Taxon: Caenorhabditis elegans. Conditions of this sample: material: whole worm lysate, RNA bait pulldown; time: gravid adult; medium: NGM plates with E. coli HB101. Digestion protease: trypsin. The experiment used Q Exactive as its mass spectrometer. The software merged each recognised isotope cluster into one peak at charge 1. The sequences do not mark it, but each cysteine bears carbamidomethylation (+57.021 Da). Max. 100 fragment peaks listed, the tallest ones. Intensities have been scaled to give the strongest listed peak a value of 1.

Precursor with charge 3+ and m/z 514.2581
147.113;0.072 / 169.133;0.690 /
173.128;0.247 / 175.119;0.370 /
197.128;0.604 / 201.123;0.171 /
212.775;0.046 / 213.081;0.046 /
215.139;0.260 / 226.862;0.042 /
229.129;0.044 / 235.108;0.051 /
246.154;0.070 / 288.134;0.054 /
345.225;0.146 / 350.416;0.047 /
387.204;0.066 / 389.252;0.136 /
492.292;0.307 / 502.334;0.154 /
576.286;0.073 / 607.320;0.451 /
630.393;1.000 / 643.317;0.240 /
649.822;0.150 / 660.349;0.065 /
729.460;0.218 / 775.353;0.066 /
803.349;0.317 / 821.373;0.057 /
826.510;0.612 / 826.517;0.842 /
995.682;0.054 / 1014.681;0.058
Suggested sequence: EIFRDCIDFVAR
Chance of being right: 99%
Not ruled out: none close
PTMs: only the fixed ones | Elemental formula: C68H105N19O20S | Theoretical neutral mass: 1539.7504 Da | Share of listed intensity explained: 32% | Cleavages seen: 8 of 11 | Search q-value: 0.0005 | Protein match: WW domain-containing protein ZK1098.1 (prp-40, P34600) | Protein positions: 341-352 | Neutral mass: 1539.752 Da | Order taken from the database: E1-I2, R4-C6
Assignments:
| m/z | ion |
|---|---|
| 607.320 | y5 |
| 175.119 | y1 |
| 803.349 | b6-H2O |
| 492.292 | y4 |
| 215.139 | a2 |
| 643.317 | b5-H2O |
| 649.822 | y10++ |
| 345.225 | y3 |
| 576.286 | y9++ |
| 246.154 | y2 |
| 821.373 | b6 |
| 229.129 | y2-NH3 |